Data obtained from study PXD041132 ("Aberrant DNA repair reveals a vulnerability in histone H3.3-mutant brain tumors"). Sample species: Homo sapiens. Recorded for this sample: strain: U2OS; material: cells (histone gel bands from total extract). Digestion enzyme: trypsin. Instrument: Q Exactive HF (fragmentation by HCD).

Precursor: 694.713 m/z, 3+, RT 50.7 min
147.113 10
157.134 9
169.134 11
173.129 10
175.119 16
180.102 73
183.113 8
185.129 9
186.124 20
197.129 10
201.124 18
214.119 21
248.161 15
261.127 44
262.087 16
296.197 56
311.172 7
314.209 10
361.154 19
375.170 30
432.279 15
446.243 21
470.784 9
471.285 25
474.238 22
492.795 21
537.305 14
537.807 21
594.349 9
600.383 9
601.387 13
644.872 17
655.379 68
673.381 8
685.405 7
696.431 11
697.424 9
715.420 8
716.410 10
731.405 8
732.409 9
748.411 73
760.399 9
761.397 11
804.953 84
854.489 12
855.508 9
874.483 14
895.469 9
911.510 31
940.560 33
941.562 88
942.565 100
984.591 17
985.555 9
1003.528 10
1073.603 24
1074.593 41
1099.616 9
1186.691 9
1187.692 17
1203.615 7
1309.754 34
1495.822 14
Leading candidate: IM[+15.9949]NVIGEPIDERGPIK[+56.0262]TK - probable, 90%
Share of listed intensity explained: 40%; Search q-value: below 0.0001; Taxon: Homo sapiens; Measured neutral mass: 2081.117 Da
Assigned peaks: y1 = 147.113 | b2-CH4SO = 197.129 | y2 = 248.161 | b2 = 261.127 | b3-CH4SO = 311.172 | internal M[+15.9949]NV = 361.154 | b3 = 375.170 | y3 = 432.279 | a4 = 446.243 | b4 = 474.238 | y8^2 = 492.795 | y11^2 = 655.379 | precursor-CH4SO^3 = 673.381 | y13^2 = 748.411 | y14^2 = 804.953 | y15^2 = 854.489 | y16^2 = 911.510 | y8 = 984.591 | y9 = 1099.616 | y11 = 1309.754 | y13 = 1495.822